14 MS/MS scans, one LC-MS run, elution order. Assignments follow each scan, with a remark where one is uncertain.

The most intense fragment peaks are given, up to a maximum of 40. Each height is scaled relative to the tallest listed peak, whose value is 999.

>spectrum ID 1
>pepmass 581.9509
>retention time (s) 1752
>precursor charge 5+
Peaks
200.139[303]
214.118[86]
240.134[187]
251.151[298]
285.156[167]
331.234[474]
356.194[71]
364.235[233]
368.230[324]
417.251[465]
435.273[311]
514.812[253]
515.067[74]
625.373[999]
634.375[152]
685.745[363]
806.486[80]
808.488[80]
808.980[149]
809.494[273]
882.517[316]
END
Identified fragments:
882.517,y9+
625.373,y13++
417.251,y13+++
808.980,y17++
685.745,y22+++
214.118,b3+ +AAA
285.156,b4+ +A
356.194,b5+ +A
200.139,internal AK
240.134,internal PAA
368.230,internal AAKP
Likeliest peptide: AAAAAKPAAKPAAKAPAAKPAAKPAATKAPAR
Conf.: 60%
Other possibilities: -
Observed mass: 2904.718 Da

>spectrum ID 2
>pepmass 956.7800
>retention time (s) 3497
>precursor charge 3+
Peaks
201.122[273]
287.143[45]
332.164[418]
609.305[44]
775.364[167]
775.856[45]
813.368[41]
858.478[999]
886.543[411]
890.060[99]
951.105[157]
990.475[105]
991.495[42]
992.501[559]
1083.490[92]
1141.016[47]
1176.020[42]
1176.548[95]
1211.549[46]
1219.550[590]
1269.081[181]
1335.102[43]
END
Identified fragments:
609.305,y6+
775.364,y14++
990.475,y18++
1176.020,y22++
1219.550,y23++ +S
1269.081,y24++ +V
201.122,b2+ +SL
332.164,b3+ +M
1083.490,b11+
951.105,prec-NH3+++
Likeliest peptide: SLMVSADNAHGVHPNYADKHDGNHGPK
Conf.: 90%
Other possibilities: -
Cleavages seen: 8 of 26
Observed mass: 2867.318 Da

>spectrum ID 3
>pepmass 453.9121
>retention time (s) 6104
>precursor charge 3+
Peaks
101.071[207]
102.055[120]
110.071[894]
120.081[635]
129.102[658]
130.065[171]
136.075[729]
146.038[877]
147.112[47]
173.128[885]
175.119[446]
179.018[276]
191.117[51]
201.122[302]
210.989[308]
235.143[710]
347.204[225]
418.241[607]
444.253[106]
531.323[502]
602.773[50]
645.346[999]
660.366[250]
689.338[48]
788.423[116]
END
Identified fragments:
175.119,y1+ +R
347.204,y3+ +TA
418.241,y4+ +A
531.323,y5+ +L
660.366,y6+ +E
788.423,y7+ +Q
201.122,b2+ +TV
173.128,a2+
101.071,imm(Q)
102.055,imm(E)
Likeliest peptide: TVGSVQQELATAR
Conf.: 99%
Other possibilities: -
Cleavages seen: 7 of 12
Observed mass: 1358.714 Da

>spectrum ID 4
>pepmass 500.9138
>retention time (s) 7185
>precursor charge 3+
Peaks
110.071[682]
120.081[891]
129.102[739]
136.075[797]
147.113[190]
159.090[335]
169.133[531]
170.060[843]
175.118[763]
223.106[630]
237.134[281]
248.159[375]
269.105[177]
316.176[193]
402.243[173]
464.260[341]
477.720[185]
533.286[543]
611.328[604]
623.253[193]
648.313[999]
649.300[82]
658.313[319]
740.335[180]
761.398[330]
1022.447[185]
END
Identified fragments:
175.118,y1+ +R
402.243,y3+ +VQ
533.286,y4+ +M
648.313,y5+ +D
761.398,y6+ +L
269.105,b2+ +MH
740.335,b7+
623.253,b6-H2O+
110.071,imm(H)
Likeliest peptide: MHSSPTVLDMVQR
Conf.: 99%
Other possibilities: -
Cleavages seen: 6 of 12
Observed mass: 1499.720 Da

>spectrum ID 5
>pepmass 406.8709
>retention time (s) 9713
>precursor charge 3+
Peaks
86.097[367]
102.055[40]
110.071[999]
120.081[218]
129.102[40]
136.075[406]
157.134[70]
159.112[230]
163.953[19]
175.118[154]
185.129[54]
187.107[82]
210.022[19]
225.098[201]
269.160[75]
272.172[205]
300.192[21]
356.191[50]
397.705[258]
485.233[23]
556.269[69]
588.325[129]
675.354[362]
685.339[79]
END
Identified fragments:
269.160,y2+ +HL
356.191,y3+ +S
485.233,y4+ +E
556.269,y5+ +A
187.107,b2+ +SV
300.192,b3+ +L
159.112,a2+
157.134,internal LA-CO
185.129,internal LA
225.098,internal SH
86.097,imm(L/I)
102.055,imm(E)
110.071,imm(H)
136.075,imm(Y)
Likeliest peptide: SVLAEYAESHL
Conf.: 99%
Other possibilities: -
Cleavages seen: 6 of 10
Observed mass: 1217.591 Da

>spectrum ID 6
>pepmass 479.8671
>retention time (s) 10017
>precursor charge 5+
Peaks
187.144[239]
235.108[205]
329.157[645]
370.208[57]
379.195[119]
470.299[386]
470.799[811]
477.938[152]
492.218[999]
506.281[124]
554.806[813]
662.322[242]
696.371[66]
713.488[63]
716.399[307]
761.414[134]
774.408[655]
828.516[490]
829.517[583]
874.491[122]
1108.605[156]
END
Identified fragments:
761.414,y6+
874.491,y7+ +I
506.281,y8++ +H
1108.605,y9+ +P
554.806,y9++
370.208,y9+++
329.157,b3+ +RGD
492.218,b4+ +Y
662.322,b6+ +LG
716.399,y12-NH3++
Likeliest peptide: RGDYLGATIQVIPHITDEIKR
Conf.: 90%
Other possibilities: -
Cleavages seen: 7 of 20
Observed mass: 2394.299 Da

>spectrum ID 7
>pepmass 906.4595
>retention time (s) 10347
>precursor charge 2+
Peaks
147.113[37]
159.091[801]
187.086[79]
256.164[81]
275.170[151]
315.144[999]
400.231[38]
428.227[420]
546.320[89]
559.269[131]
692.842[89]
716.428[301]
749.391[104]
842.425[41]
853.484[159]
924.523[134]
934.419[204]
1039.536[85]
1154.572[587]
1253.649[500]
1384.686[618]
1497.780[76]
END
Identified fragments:
147.113,y1+ +K
275.170,y3+ +GA
546.320,y6+ +GTL
716.428,y8+ +GL
853.484,y9+ +H
924.523,y10+ +A
1039.536,y11+ +D
1154.572,y12+ +D
1253.649,y13+ +V
1384.686,y14+ +M
692.842,y14++
1497.780,y15+ +L
749.391,y15++
842.425,y16++ +W
315.144,b3+ +GAW
428.227,b4+ +L
559.269,b5+ +M
400.231,a4+
159.091,imm(W)
Likeliest peptide: GAWLMVDDAHGLGTLGAK
Conf.: 99%
Other possibilities: -
Cleavages seen: 12 of 17
Observed mass: 1810.904 Da

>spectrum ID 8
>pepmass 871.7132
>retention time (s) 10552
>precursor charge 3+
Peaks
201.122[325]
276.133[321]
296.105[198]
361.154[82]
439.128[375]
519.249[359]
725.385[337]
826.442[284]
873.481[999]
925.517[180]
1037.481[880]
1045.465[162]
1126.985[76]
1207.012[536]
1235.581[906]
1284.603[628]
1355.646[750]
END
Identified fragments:
1037.481,y8+
519.249,y8++
1235.581,y10+ +PT
1045.465,y17++
1126.985,y18++ +Y
1207.012,y19++ +C[+57.0215]
201.122,b2+ +TV
361.154,b3+ +C[+57.0215]
439.128,internal C[+57.0215]YD
Likeliest peptide: TVC[+57.0215]YDMMYGKEPTPFC[+57.0215]QWATK
Conf.: 90%
Other possibilities: -
Cleavages seen: 5 of 20
Observed mass: 2612.118 Da

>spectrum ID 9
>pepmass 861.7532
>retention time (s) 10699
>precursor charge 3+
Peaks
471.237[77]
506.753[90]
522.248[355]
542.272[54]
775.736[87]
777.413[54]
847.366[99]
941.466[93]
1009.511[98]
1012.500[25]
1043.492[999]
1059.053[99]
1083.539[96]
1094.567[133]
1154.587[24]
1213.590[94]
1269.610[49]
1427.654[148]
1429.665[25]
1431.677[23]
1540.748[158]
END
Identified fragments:
847.366,y6+
1043.492,y8+ +PV
522.248,y8++
1213.590,y10+ +GL
1429.665,y12+ +DT
941.466,b9+
471.237,b9++
1012.500,b10+ +A
506.753,b10++
1083.539,b11+ +A
542.272,b11++
1154.587,b12+ +A
1269.610,b13+ +D
1427.654,b15+ +TG
1540.748,b16+ +L
Likeliest peptide: ALERDGALDAAADTGLPVC[+57.0215]LMHMR
Conf.: 90%
Other possibilities: -
Cleavages seen: 9 of 23
Observed mass: 2582.238 Da

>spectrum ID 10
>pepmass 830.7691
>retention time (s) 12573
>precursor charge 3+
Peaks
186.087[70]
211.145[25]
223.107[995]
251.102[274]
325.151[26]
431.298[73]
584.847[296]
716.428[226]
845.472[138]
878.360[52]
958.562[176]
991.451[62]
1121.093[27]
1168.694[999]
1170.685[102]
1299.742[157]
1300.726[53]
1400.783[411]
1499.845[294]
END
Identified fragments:
431.298,y4+
716.428,y7+ +GLD
845.472,y8+ +E
958.562,y9+ +L
1168.694,y11+ +PL
584.847,y11++
1299.742,y12+ +M
1400.783,y13+ +T
1499.845,y14+ +V
251.102,b2+ +SY
878.360,b8+
991.451,b9+ +I
223.107,a2+
186.087,internal GQ
211.145,internal PL
Likeliest peptide: SYGQEAQNIVTMPLLEGLDGVKK
Conf.: 90%
Other possibilities: -
Cleavages seen: 10 of 22
Observed mass: 2489.285 Da

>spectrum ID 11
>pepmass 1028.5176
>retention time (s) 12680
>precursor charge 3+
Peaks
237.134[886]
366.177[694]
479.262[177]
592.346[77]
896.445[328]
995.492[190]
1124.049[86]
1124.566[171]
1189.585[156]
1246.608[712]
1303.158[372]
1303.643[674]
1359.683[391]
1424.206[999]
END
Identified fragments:
896.445,y15++
1124.049,y19++
1189.585,y20++ +M
1246.608,y21++ +N
1303.158,y22++ +L
1359.683,y23++ +L
1424.206,y24++ +E
995.492,y25+++ +H
237.134,b2+ +VH
366.177,b3+ +E
479.262,b4+ +L
592.346,b5+ +L
Likeliest peptide: VHELLNMVQLDWLSDRYPEQLSGGQR
Conf.: 90%
Other possibilities: -
Cleavages seen: 8 of 25
Observed mass: 3082.531 Da

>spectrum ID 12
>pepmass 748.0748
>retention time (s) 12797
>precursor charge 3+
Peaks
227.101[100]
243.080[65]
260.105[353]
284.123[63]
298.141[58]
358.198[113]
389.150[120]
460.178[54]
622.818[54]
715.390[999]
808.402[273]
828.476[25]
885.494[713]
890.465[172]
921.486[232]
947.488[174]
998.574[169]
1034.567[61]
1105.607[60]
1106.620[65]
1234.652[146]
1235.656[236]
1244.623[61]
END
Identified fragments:
715.390,y6+
358.198,y6++
828.476,y7+ +I
885.494,y8+ +G
998.574,y9+ +I
890.465,b9+
947.488,b10+ +G
1244.623,b13+ +PEA
622.818,b13++
1034.567,b21++
227.101,internal PE
284.123,internal GPE
298.141,internal PEA
Likeliest peptide: GHLSPLDGLGPEAIGIPQLMAR
Conf.: 90%
Other possibilities: -
Cleavages seen: 7 of 21
Observed mass: 2241.203 Da

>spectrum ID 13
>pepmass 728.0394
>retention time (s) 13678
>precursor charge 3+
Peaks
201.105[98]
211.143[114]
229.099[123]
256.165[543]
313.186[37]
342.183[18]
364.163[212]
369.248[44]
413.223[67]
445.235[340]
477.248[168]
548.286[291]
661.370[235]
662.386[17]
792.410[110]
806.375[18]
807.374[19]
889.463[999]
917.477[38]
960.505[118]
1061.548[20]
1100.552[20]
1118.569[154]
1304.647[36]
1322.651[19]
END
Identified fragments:
364.163,y3+ +GC[+57.0215]K
477.248,y4+ +L
548.286,y5+ +A
661.370,y6+ +I
792.410,y7+ +M
889.463,y8+ +P
445.235,y8++
960.505,y9+ +A
1061.548,y10+ +T
1118.569,y11+ +G
1322.651,y13+ +GF
256.165,b3+ +AAI
369.248,b4+ +L
917.477,b10+
1100.552,y11-H2O+
1304.647,y13-H2O+
201.105,internal PM-CO
229.099,internal PM
342.183,internal PMI
413.223,internal APMI
Likeliest peptide: AAILGAESFGFGTAPMIALGC[+57.0215]K
Conf.: 99%
Other possibilities: -
Cleavages seen: 13 of 21
Observed mass: 2181.096 Da

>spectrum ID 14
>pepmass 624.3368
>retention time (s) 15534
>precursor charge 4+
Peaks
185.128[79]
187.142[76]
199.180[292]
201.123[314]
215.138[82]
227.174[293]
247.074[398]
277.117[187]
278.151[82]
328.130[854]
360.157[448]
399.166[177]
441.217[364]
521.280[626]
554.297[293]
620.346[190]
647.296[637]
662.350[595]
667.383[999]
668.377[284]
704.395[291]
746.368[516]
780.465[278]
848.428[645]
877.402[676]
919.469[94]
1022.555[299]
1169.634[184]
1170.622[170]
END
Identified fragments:
278.151,y2+ +MK
441.217,y3+ +Y
554.297,y4+ +L
667.383,y5+ +L
780.465,y6+ +I
247.074,b2+ +MD
360.157,b3+ +I
521.280,internal LLYM
Likeliest peptide: MDIIETIKEQIANNTILLYMK
Conf.: 90%
Other possibilities: -
Cleavages seen: 7 of 20
Observed mass: 2493.318 Da

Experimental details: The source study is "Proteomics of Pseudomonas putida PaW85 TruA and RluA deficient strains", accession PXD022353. The sample was prepared from Pseudomonas putida KT2440. Sample details: strain: PaW85 (KT2440 isogenic); material: whole cells; genotype: rluA deletion; medium: M9 glucose + casamino acids; time: mid-log phase. Cleaved with trypsin. Analysis was carried out on LTQ Orbitrap XL.